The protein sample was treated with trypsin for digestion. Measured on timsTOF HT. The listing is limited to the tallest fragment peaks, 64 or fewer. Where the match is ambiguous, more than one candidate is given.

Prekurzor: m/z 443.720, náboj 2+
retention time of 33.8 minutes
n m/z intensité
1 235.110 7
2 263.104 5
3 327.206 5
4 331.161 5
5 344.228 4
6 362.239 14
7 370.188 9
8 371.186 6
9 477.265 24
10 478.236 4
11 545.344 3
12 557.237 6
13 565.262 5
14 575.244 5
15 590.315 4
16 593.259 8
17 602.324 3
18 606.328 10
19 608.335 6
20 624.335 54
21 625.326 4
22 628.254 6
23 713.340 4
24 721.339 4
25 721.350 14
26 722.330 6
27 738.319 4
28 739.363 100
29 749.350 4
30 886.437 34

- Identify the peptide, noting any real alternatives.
  FDFDKSK
ID confidence: confident, 98%

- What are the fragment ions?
  235.110 a2 | 263.104 b2 | 331.161 int DKS | 344.228 y3-H2O | 362.239 y3 | 370.188 y6++ | 477.265 y4 | 606.328 y5-H2O | 624.335 y5 | 721.350 y6-H2O | 722.330 y6-NH3 | 739.363 y6

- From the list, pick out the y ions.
  y3, y4, y5 and y6.

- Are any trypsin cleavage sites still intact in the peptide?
  missed=1; after K5.

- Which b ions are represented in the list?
  b2.